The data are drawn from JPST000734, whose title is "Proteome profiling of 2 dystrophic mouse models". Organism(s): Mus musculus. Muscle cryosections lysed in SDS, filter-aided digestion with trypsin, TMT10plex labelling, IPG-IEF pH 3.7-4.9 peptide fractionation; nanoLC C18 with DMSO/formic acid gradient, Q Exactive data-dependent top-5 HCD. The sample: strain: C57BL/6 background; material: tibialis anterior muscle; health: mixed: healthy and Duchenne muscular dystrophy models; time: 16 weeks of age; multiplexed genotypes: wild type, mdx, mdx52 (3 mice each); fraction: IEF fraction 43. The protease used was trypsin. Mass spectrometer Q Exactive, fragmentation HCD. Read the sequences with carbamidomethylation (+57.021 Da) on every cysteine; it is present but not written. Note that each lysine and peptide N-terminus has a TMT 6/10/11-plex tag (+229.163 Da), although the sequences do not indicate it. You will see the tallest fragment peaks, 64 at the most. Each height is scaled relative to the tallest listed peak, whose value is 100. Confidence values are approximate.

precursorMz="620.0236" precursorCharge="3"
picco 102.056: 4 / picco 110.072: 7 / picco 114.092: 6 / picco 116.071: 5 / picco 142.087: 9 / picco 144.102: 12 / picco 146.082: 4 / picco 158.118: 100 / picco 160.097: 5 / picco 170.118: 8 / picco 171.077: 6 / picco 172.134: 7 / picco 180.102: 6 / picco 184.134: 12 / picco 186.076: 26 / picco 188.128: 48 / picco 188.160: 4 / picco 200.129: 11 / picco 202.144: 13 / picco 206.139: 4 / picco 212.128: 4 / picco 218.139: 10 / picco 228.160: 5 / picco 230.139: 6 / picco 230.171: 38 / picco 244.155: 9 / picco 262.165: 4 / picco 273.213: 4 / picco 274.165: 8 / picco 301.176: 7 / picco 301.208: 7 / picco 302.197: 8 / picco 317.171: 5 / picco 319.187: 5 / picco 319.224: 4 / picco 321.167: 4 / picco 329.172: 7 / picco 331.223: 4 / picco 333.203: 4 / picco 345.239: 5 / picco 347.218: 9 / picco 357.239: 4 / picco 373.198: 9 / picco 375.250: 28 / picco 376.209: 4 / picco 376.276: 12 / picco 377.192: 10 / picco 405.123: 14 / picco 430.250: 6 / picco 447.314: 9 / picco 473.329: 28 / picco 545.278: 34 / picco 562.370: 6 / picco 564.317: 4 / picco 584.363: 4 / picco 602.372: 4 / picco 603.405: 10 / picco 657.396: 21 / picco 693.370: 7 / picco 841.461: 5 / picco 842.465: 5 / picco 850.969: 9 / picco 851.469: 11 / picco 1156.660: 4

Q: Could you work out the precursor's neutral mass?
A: First m/z − 1.00728, then × 3: 1857.049 Da.

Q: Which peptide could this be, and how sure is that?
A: AEDGPAKEEPK
Assignment confidence: 99%

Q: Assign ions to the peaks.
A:
E immonium	102.056
tag ion	230.171
a1	273.213
b1	301.208
y1	376.276
b2	430.250
y2	473.329
b3	545.278
y3-H2O	584.363
y3	602.372
y8^2+	657.396
b9^2+	693.370